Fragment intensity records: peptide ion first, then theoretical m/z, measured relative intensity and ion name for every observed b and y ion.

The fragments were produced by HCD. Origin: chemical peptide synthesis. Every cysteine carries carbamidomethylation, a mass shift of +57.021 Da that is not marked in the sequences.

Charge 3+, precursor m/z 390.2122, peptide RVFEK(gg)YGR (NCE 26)
175.119 (5) y1, 198.106 (3) y3^2, 232.140 (37) y2, 256.177 (12) b2, 319.174 (3) y4^2, 387.716 (4) b5^2, 395.204 (100) y3, 403.245 (24) b3
532.288 (28) b4, 637.342 (8) y4, 766.384 (2) y5, 774.426 (3) b5

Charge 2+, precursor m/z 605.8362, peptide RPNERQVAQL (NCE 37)
132.102 (11) y1, 254.161 (15) b2, 260.160 (11) y2, 327.178 (29) b5^2, 331.198 (5) y3, 368.204 (5) b3, 391.207 (15) b6^2, 440.741 (10) b7^2
476.260 (18) b8^2, 497.247 (25) b4, 527.786 (4) y9^2, 540.289 (37) b9^2, 653.348 (14) b5, 714.426 (19) y6, 843.468 (9) y7, 951.512 (4) b8
957.511 (12) y8, 1054.564 (100) y9

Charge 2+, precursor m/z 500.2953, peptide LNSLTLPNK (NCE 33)
147.113 (56) y1, 228.134 (24) b2, 261.156 (9) y2, 315.166 (11) b3, 358.208 (100) y3, 471.293 (15) y4, 572.340 (24) y5, 642.382 (12) b6
685.424 (11) y6, 772.456 (33) y7, 886.499 (20) y8

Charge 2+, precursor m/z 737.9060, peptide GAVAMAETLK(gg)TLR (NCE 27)
175.119 (12) y1, 228.134 (40) b3, 288.203 (7) y2, 299.171 (40) b4, 389.251 (21) y3, 430.212 (17) b5, 501.249 (11) b6, 523.304 (5) y8^2
588.824 (12) y9^2, 624.342 (23) y10^2, 630.292 (5) b7, 631.389 (29) y4, 673.877 (9) y11^2, 709.395 (7) y12^2, 731.339 (8) b8, 744.473 (19) y5
844.423 (4) b9, 845.520 (40) y6, 974.563 (65) y7, 1045.600 (100) y8, 1086.561 (7) b10, 1176.641 (58) y9, 1247.678 (39) y10

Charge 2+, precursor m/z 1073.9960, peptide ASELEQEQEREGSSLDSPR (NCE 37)
159.076 (5) b2, 175.119 (28) y1, 272.172 (19) y2, 288.119 (17) b3, 359.204 (100) y3, 401.203 (6) b4, 474.231 (5) y4, 530.246 (5) b5
552.276 (7) y10^2, 616.797 (3) y11^2, 674.347 (5) y6, 680.826 (5) y12^2, 745.348 (7) y13^2, 787.347 (5) b7, 809.377 (10) y14^2, 818.400 (19) y8
930.440 (8) y16^2, 947.443 (12) y9, 1200.549 (3) b10, 1329.592 (4) b11, 1788.788 (25) b16